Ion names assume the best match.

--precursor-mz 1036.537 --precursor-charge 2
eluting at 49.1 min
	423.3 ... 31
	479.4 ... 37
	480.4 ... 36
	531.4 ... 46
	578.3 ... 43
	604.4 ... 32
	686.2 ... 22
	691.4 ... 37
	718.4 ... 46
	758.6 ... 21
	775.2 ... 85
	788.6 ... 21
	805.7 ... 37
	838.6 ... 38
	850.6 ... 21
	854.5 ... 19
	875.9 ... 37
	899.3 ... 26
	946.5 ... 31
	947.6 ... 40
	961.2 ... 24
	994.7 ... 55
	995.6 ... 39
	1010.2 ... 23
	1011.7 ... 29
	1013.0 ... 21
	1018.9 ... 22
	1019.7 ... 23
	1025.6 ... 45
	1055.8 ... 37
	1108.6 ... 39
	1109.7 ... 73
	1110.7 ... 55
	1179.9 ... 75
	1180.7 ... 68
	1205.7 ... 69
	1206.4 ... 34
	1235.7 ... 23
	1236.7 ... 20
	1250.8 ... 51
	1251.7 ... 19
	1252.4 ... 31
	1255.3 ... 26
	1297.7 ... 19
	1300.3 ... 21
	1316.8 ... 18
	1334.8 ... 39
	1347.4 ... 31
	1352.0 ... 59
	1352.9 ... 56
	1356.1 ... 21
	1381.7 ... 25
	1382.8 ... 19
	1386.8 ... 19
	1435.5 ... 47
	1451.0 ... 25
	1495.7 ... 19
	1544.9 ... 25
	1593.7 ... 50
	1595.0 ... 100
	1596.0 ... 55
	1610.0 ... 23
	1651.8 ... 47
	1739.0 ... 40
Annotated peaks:
mz,ion
479.4,y5
578.3,y6
604.4,b7-H2O
691.4,y7
838.6,y8
994.7,y10
995.6,y10 M+1
1108.6,y11
1179.9,y12
1180.7,y12 M+1
1250.8,y13
1251.7,y13 M+1
1352.0,y14
1352.9,y14 M+1
1381.7,b15
1382.8,b15 M+1
1451.0,y15
Call: GATAYSAVTAANGVFLVGSSTK
ID confidence: 90%
Modified residues: none | Calculated monoisotopic mass: 2071.0586 Da | Intensity explained: 30% | Bonds covered: 10 of 21 | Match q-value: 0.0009 | Precursor neutral mass: 2071.059 Da

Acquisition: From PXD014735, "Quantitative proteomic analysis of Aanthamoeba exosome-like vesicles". Sample source (organism): Acanthamoeba castellanii. The study characterises extracellular vesicles released by the free-living amoeba Acanthamoeba castellanii and tests their effects on host cells. Vesicles purified from culture supernatant were profiled by label-free LC-MS/MS proteomics in a single run. Conditions of this sample: strain: ATCC 30010; material: extracellular vesicles from culture supernatant; medium: PYG medium (proteose peptone yeast extract glucose); extract: exosome-like vesicle protein, trypsin digest, desalted. The proteins had been digested by trypsin. Note that the data were acquired on LTQ Orbitrap with CID fragmentation. Fragment masses are of low resolution, good to about 0.5 m/z.